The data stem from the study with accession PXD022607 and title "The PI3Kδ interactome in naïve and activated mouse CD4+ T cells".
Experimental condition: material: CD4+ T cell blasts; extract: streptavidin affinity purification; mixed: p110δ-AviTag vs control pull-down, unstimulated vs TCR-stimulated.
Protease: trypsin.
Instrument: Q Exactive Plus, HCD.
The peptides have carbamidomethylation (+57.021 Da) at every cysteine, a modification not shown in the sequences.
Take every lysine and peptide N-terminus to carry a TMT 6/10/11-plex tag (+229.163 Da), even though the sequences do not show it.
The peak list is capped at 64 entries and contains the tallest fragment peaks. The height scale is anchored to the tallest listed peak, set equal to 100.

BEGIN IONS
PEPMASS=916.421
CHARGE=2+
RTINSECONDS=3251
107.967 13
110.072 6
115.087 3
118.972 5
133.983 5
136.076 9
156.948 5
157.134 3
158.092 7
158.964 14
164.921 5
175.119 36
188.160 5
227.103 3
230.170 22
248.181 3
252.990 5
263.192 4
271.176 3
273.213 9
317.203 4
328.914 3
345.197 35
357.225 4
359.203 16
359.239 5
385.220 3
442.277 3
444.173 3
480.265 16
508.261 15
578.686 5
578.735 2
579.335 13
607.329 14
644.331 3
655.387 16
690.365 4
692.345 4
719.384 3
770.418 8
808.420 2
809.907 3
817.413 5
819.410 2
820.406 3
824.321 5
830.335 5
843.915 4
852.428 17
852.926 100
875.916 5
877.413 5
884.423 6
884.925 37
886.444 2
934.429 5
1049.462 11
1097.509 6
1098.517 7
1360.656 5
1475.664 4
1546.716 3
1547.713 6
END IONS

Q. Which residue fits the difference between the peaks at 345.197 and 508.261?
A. The gap comes to 163.064. The residue that fits is tyrosine (Y), residue mass 163.063.

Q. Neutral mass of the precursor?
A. 1830.827 Da, where the mass equals 2 times (m/z − 1.00728).

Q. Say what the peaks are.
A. y1 +R = 175.119, y3 +AI = 359.239, y6 +VNM[Oxidation] = 719.384, b1 +D = 345.197, b2 +Y = 508.261, b3 +V = 607.329, y1-NH3 = 158.092, y2-NH3 = 271.176, y4-CH4SO = 442.277, y6-CH4SO = 655.387, y7-CH4SO = 770.418, b4-CH4SO = 690.365, b5-CH4SO = 819.410, b6-CH4SO = 934.429, b7-CH4SO = 1049.462, a1 = 317.203, a2 = 480.265, a3 = 579.335, p-CH4SO^2+ = 884.423, internal-DDVN = 444.173, Imm-Y = 136.076, tag ion = 230.170

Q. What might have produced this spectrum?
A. DYVM[Oxidation]EDDVNM[Oxidation]AIR
ID confidence: very high

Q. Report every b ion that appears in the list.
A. b1, b2 and b3.